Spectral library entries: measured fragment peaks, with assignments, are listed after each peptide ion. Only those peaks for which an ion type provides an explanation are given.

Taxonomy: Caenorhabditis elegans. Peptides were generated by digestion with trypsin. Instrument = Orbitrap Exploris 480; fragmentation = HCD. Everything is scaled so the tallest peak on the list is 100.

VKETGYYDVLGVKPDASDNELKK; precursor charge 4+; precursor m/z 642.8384
129.1016; 100 (y1-H2O)
130.0854; 3 (y1-NH3)
136.0750; 51 (Y immonium)
147.1119; 6 (y1)
228.1696; 9 (b2)
231.0952; 3 (internal ET)
275.2068; 6 (y2)
279.0970; 5 (internal YD)
357.2103; 4 (b3)
478.7186; 11 (b8++)
505.2752; 3 (y14+++)
558.7776; 7 (y10++)
622.8229; 13 (y11++)
631.3685; 5 (y5)
672.3649; 4 (y12++)
678.3447; 12 (b6)
700.8671; 44 (y13++)
748.4081; 4 (y14-H2O++)
748.8986; 3 (y14-NH3++)
757.4107; 37 (y14++)
806.9479; 7 (y15++)
807.4440; 12 (y15++ isotope)
833.4329; 3 (y7)
841.4081; 3 (b7)
864.4568; 13 (y16++)
864.9596; 19 (y16++ isotope)
904.4653; 4 (y8)
945.9845; 6 (y17++)
956.4312; 33 (b8)
1027.4989; 3 (a9)
1055.5006; 15 (b9)
1098.5299; 4 (y10-H2O)
1116.5465; 45 (y10)
Posterior probability: 0.99